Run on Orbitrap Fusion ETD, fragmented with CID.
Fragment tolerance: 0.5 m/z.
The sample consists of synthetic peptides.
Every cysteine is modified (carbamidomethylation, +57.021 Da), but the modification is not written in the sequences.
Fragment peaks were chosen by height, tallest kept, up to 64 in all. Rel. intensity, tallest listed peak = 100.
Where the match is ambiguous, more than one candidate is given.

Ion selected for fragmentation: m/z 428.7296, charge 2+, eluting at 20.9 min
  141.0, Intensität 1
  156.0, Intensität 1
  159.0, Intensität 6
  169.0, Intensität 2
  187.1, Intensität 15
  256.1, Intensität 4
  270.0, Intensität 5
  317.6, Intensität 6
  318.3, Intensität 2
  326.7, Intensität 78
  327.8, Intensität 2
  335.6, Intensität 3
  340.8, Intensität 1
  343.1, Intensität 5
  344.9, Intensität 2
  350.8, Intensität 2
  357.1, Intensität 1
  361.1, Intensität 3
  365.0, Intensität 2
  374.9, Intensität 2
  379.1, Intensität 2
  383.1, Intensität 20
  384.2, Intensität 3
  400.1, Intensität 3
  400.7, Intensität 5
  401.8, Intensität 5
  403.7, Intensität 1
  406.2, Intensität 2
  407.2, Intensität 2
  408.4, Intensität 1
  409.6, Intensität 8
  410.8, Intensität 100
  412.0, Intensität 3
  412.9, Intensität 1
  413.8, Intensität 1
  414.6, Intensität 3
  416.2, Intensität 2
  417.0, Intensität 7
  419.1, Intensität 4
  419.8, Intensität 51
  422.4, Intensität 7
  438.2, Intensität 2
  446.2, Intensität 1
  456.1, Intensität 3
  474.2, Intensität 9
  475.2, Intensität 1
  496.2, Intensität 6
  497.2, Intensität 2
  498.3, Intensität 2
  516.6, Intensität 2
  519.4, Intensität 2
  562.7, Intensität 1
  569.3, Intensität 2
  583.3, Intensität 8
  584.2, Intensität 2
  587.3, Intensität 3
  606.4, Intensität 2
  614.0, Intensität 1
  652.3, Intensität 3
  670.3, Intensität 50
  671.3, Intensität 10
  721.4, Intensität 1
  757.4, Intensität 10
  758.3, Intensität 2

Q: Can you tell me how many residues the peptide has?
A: Number of residues: 8.

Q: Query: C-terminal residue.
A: H = histidine.

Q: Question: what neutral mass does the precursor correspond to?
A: Using (m/z − 1.00728) × 2, the mass is 855.445 Da.

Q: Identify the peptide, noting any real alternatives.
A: VSSSLINH
Reliability: very strong, 99%

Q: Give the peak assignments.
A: y2 = 270.0; y3 = 383.1; y4 = 496.2; y5 = 583.3; y6 = 670.3; y6 2+ = 335.6; y7 = 757.4; b2 = 187.1; b4 = 361.1; b5 = 474.2; b6 = 587.3; y6-H2O = 652.3; y6-H2O 2+ = 326.7; b3-H2O = 256.1; b4-H2O = 343.1; b5-H2O = 456.1; b6-H2O = 569.3; a2 = 159.0; precursor-H2O 2+ = 419.8; y3 13C = 384.2; b5 13C = 475.2; y4 13C = 497.2; y5 13C = 584.2; y6 13C = 671.3; y7 13C = 758.3

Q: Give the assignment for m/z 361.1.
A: That's b4 at m/z 361.1, in other words the first 4 residues (VSSS), charge 1+.

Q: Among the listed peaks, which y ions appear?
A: y2, y3, y4, y5, y6 and y7.

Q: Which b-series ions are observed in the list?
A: b2, b4, b5 and b6.